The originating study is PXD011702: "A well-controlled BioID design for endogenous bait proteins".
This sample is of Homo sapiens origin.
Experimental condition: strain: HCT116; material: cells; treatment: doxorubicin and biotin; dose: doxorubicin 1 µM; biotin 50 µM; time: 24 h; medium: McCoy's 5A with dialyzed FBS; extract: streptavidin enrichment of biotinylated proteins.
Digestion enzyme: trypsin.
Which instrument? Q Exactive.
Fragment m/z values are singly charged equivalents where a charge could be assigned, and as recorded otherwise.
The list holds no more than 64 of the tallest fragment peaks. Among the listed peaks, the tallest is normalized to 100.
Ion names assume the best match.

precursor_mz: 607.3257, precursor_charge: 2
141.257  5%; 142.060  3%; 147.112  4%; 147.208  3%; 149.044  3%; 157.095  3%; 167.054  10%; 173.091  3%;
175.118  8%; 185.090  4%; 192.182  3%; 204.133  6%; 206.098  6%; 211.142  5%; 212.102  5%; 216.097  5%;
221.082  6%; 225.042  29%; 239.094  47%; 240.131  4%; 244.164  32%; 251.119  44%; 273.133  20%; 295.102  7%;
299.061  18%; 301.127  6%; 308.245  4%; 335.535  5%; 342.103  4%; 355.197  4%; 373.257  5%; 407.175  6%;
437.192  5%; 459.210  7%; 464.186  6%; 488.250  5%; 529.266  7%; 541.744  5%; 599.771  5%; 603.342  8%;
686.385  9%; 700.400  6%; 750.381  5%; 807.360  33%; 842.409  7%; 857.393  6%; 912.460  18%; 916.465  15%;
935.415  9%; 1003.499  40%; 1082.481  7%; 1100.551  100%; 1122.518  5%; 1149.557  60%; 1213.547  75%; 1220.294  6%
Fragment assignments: {"147.112": "y1 +K", "244.164": "y2 +P", "700.400": "y6", "916.465": "y8 +TD", "1003.499": "y9 +S", "1100.551": "y10 +P", "211.142": "b2 +IP", "355.197": "y3-NH3"}
Top hit: IPSTDTQVQPK
Reliability: confident
Modified residues: none
Share of listed intensity explained: 27%
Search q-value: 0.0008
From protein: Cip1-interacting zinc finger protein (CIZ1, Q9ULV3)
Location: 330-340
Observed mass: 1212.637 Da
Stretches of unproven order: T4-D5, T6-Q9